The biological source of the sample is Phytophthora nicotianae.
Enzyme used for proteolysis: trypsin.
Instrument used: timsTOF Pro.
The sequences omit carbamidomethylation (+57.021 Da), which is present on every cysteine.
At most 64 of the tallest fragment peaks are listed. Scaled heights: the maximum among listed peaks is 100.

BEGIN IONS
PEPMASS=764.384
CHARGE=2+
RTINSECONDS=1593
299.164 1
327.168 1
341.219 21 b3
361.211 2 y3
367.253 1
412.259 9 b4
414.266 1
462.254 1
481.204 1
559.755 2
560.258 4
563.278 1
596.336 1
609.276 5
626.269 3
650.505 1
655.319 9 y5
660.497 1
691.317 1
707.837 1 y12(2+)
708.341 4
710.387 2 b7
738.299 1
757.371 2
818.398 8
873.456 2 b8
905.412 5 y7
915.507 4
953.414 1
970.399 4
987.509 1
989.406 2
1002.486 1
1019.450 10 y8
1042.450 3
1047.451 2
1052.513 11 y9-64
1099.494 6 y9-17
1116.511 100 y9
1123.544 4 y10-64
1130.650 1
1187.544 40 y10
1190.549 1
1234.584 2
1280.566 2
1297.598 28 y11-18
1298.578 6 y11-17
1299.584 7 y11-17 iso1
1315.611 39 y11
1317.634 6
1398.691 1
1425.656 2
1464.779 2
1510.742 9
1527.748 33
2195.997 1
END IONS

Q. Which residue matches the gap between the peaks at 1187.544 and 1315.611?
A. A difference of 128.067 is observed; it matches glutamine (Q), residue mass 128.059.

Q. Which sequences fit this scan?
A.
1. LVQAPNSYFM[Oxidation]DVK	0.99

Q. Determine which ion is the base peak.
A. That's y9 at m/z 1116.511, in other words the last 9 residues (PNSYFMDVK), charge 1+.

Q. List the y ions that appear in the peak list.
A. y3, y5, y7, y8, y9, y10, y11 and y12.

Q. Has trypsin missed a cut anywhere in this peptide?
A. There are none.

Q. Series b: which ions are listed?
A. b3, b4, b7 and b8.